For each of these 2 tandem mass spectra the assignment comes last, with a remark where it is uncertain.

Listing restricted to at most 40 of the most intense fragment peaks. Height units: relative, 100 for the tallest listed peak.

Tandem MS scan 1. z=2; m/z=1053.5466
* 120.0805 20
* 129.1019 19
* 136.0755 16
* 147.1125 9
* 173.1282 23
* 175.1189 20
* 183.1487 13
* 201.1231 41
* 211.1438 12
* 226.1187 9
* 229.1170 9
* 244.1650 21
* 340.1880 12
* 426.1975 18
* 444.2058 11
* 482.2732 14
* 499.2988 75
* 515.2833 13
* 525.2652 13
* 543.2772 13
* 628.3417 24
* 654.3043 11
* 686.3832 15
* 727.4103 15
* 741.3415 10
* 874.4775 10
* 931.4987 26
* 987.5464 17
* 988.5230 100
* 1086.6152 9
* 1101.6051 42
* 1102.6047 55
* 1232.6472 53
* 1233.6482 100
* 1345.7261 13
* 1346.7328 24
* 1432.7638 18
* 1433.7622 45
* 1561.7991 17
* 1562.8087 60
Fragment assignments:
175.1189	y1
499.2988	y4
628.3417	y5
727.4103	y6
874.4775	y7
931.4987	y8
988.5230	y9
1101.6051	y10
1232.6472	y11
1345.7261	y12
1432.7638	y13
1561.7991	y14
201.1231	b2
444.2058	b5
543.2772	b6
482.2732	y4-NH3
426.1975	b5-H2O
525.2652	b6-H2O
654.3043	b7-H2O
741.3415	b8-H2O
173.1282	a2
244.1650	a3
515.2833	a6
226.1187	PQ internal
229.1170	VE internal
120.0805	imm(F)
1102.6047	y10 13C
1233.6482	y11 13C
1346.7328	y12 13C
1433.7622	y13 13C
1562.8087	y14 13C
Ranked matches:
* SLADGVESIMLGGFVEPQVR as its M+2 isotope, 99%
Modifications: none | Bonds covered: 14 of 19

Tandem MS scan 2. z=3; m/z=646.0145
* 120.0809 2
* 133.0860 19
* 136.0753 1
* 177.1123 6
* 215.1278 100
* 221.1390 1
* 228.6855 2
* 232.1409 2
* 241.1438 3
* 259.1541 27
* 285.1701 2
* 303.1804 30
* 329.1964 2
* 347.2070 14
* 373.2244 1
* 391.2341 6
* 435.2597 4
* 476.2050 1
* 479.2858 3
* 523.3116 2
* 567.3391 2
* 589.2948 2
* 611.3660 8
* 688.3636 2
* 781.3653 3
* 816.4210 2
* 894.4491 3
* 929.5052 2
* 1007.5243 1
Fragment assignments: no ion series assigned
Ranked matches: unidentified

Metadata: Digestion: trypsin. Acquisition details: instrument Q Exactive HF, fragmentation HCD.